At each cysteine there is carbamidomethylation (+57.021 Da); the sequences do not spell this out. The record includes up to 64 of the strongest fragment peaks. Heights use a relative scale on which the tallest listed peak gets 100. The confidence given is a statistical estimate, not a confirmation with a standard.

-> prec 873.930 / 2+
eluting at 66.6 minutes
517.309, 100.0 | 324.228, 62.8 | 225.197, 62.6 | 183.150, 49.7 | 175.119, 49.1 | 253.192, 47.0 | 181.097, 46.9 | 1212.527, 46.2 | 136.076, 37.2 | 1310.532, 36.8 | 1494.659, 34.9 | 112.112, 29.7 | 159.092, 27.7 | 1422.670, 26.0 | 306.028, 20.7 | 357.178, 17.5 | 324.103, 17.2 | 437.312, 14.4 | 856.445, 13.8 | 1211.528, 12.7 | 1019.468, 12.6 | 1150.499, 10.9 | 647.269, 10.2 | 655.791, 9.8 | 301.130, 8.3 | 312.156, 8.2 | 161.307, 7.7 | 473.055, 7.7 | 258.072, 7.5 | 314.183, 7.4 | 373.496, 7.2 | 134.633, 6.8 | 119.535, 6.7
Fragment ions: a1+ 112.112; imm Y 136.076; y1+ 175.119; a2+ 225.197; b2+ 253.192; b3+ 324.228; b4+ 437.312; y10-NH3++ 647.269; y8+ 1019.468; y9+ 1150.499; y10+ 1310.532; y12+ 1494.659
Assignment: [+26.0157]-ILALCMGNHELYMR - 0.35

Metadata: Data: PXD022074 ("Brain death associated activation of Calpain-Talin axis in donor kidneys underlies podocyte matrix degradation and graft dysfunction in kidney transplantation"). The analysed material came from Homo sapiens. Proteolysis: trypsin. Run on Q Exactive HF.